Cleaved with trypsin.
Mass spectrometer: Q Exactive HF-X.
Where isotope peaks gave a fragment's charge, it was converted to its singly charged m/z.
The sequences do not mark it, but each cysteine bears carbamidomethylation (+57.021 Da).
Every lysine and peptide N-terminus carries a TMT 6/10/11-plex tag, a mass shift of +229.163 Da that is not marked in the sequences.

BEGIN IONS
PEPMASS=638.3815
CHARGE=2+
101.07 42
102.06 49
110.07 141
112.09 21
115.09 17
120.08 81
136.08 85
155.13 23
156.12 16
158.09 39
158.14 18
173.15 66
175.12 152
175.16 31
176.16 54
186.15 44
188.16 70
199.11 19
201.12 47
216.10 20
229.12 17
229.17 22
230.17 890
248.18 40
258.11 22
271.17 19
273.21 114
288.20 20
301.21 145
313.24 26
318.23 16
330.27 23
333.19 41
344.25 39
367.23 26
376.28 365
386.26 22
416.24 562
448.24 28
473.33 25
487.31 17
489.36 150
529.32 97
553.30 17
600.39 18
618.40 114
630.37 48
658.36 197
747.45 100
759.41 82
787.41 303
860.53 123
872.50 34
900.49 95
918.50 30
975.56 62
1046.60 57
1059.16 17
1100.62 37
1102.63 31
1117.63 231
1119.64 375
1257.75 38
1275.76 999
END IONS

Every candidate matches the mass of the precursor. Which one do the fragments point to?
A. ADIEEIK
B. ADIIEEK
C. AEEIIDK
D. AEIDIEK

A fits best.

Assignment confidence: high, 99%
Interpreted peaks:
102.06  imm E
230.17  tag ion
273.21  a1
301.21  b1
376.28  y1
416.24  b2
489.36  y2
529.32  b3
600.39  y3-H2O
618.40  y3
630.37  a4
658.36  b4
747.45  y4
759.41  a5
787.41  b5
860.53  y5
872.50  a6
900.49  b6
975.56  y6
1275.76  p